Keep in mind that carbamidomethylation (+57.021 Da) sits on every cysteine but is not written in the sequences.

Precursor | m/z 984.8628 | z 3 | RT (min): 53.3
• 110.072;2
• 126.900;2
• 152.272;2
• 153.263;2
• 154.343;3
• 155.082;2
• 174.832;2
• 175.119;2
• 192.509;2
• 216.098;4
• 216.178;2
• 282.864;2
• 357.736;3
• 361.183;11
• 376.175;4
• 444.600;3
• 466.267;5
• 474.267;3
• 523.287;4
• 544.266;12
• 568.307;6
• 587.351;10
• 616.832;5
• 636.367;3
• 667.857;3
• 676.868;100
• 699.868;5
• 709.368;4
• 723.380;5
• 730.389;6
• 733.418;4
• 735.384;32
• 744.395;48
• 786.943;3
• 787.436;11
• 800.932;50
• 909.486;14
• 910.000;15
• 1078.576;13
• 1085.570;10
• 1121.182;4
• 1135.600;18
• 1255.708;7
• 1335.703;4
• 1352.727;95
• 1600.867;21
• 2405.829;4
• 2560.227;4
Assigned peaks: y12(2+) 676.868, y12 1352.727, b17(2+) 800.932, b16(2+) 744.395, b16-H2O(2+) 735.384, b17 1600.867, b12 1135.600, y17(2+) 909.486, b11 1078.576, b5 544.266, y3 361.183, y9 1085.570, y5 587.351, b12(2+) 568.307, b15-H2O(2+) 699.868, b13(2+) 616.832, int PPSAI 466.267, y13(2+) 733.418, y12-NH3 1335.703, b3 376.175, int PSAIPG 523.287, y12-H2O(2+) 667.857, y4 474.267, y1 175.119, int PG 155.082, imm. H 110.072
Putative peptide: THHPAPGPGLLGPPSAIPGLQNQQLLGER - 90%
Precursor mass error: -2.2 ppm | Protein match: Voltage-dependent L-type calcium channel subunit beta-3 (CACNB3, P54284) | Species: Homo sapiens | Measured neutral mass: 2951.567 Da | Residues whose order the peaks leave open: T1-H3, P4-A5, P6-L11, P14-A16, P18-L20, Q21-Q24, G27-E28

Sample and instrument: organism=Homo sapiens. Fragmentation type: HCD.